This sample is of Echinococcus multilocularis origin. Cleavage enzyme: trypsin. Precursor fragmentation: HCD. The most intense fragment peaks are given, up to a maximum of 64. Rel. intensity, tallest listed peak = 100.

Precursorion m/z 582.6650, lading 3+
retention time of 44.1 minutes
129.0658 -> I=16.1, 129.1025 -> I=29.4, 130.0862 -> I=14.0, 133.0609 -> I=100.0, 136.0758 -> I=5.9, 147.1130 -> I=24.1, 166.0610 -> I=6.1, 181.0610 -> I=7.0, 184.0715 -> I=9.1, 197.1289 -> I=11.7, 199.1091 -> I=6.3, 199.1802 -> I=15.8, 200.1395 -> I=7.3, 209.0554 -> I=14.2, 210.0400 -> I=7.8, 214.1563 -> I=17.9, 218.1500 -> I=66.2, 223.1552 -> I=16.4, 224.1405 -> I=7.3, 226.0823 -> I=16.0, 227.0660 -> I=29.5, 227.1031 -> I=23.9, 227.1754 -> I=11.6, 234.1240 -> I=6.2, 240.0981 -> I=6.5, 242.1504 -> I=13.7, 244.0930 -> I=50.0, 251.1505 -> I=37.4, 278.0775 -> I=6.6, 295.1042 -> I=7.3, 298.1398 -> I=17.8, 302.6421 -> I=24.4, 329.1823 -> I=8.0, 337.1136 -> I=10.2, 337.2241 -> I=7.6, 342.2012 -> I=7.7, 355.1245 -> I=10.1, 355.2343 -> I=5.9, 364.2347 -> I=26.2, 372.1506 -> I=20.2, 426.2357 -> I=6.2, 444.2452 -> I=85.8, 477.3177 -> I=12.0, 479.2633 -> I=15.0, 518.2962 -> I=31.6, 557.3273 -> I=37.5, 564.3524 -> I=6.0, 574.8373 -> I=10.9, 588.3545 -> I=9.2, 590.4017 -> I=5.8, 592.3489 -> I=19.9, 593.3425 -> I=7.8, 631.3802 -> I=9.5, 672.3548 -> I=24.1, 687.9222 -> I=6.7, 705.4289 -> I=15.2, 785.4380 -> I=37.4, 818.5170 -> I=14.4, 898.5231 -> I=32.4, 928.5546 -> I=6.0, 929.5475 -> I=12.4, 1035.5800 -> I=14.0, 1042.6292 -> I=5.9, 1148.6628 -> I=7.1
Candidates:
1. DQQIILHLLDIPEAK	99%
PTMs: none | Calculated monoisotopic mass: 1744.9723 Da | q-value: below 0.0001 | Protein's organism: Echinococcus multilocularis | Stretches of unproven order: D1-Q2, P12-E13
Peak identities: 147.11 [y1 +K]; 218.15 [y2 +A]; 444.25 [y4 +PE]; 557.33 [y5 +I]; 672.35 [y6 +D]; 785.44 [y7 +L]; 898.52 [y8 +L]; 1035.58 [y9 +H]; 518.30 [y9^2+]; 1148.66 [y10 +L]; 574.84 [y10^2+]; 631.38 [y11^2+ +I]; 687.92 [y12^2+ +I]; 244.09 [b2 +DQ]; 372.15 [b3 +Q]; 129.10 [y1-H2O]; 130.09 [y1-NH3]; 200.14 [y2-H2O]; 329.18 [y3-H2O]; 426.24 [y4-H2O]; 226.08 [b2-H2O]; 227.07 [b2-NH3]; 355.12 [b3-NH3]; 199.11 [PE-CO internal]; 199.18 [II-CO internal]; 214.16 [QI-CO internal]; 223.16 [LH-CO internal]; 227.10 [PE internal]; 227.18 [II internal]; 242.15 [QI internal]; 251.15 [LH internal]; 298.14 [PEA internal]; 342.20 [LLD internal]; 355.23 [QII internal]; 364.23 [ILH internal]; 477.32 [IILH internal]; 479.26 [HLLD internal]